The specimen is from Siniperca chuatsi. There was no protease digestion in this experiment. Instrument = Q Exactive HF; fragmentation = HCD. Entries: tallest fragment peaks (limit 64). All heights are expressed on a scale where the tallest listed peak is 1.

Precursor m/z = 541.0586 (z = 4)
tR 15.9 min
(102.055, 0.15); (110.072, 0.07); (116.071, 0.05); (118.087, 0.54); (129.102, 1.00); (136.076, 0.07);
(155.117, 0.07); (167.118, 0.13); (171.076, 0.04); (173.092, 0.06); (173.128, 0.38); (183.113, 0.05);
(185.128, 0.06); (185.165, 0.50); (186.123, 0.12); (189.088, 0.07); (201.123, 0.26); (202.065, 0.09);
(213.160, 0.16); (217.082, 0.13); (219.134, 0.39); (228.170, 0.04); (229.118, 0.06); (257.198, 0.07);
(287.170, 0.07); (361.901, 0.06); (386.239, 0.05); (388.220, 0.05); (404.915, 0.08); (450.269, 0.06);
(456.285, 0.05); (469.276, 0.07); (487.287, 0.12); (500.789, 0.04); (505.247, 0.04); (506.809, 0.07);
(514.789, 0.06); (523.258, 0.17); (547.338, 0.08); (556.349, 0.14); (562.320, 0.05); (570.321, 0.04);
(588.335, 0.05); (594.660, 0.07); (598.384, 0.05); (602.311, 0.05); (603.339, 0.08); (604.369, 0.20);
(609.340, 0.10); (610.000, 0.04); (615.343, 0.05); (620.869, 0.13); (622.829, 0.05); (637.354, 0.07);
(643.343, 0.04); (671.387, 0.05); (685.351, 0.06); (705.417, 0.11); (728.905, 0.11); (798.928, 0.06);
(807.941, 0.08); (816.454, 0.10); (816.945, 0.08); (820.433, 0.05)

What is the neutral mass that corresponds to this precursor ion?
Take the m/z, subtract 1.00728, multiply what remains by 4, and you get 2160.205 Da.

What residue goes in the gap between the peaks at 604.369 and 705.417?
They sit 101.048 apart, and that matches threonine (T) (residue mass 101.048).

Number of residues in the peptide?
21 residues.

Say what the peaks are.
118.087  y1
219.134  y2
547.338  y5
604.369  y6
705.417  y7
820.433  y8
213.160  b2
598.384  b5
456.285  b9²⁺
506.809  b10²⁺
556.349  b11²⁺
620.869  b12²⁺
671.387  b13²⁺
728.905  b14²⁺
807.941  b16²⁺
615.343  b18³⁺
201.123  y2-H2O
798.928  b16-H2O²⁺
185.165  a2
173.092  internal AT
186.123  internal GK
189.088  internal TD-CO
217.082  internal TD
228.170  internal VK
229.118  internal VE
257.198  internal KK
287.170  internal TGK
386.239  internal KKE
388.220  internal TGKT
102.055  imm. E

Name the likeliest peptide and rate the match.
LVKKEGGKATVETDTGKTVTV (prob. 0.99)

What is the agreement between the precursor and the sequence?
Compared with the calculated m/z (541.0573), the error amounts to +2.4 ppm.

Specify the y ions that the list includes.
y1, y2, y5, y6, y7 and y8.